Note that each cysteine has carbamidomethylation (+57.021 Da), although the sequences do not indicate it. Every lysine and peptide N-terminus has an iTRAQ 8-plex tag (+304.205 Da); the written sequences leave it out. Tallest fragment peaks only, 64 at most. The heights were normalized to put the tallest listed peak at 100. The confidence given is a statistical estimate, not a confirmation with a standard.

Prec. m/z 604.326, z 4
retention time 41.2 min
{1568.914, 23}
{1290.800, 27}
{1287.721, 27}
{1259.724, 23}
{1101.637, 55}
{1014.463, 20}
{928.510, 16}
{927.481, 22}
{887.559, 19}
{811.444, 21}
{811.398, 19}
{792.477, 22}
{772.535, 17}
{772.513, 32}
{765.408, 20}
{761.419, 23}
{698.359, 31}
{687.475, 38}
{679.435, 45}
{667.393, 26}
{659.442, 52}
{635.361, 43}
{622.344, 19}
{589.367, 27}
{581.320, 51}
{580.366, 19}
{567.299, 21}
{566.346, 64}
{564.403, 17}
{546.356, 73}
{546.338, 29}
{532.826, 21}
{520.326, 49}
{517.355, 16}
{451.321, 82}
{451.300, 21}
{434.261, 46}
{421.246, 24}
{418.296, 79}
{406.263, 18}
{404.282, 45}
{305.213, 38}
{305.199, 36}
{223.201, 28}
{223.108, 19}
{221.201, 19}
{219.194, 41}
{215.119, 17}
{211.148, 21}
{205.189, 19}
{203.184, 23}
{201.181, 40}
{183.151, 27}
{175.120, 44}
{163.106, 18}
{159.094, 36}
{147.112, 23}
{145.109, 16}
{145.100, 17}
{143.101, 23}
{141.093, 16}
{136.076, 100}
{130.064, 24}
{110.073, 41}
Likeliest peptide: VILGHYNWLSYEDVFVR
Confidence in the match: 0.90
Modifications: only the fixed ones
Formula: C108[13C]7H168N27[15N]O29
Theoretical neutral mass: 2413.2737 Da
Cleavages seen: 7 of 16
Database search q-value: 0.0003
Protein's organism: Felis catus
Observed mass: 2413.275 Da
Ions assigned:
imm. H: 110.073
imm. Y: 136.076
imm. W: 159.094
y1: 175.120
intact tag: 305.213
b1: 404.282
y4: 520.326
y5: 635.361
b4: 687.475
b7: 1101.637
a8: 1259.724
b8: 1287.721

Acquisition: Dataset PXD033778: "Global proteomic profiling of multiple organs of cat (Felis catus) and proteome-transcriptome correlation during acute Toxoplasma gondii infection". The biological material was derived from Felis catus. Experimental condition: time: 7 days post-infection. enzyme=trypsin. The mass spectrometer used for acquisition was TripleTOF 5600.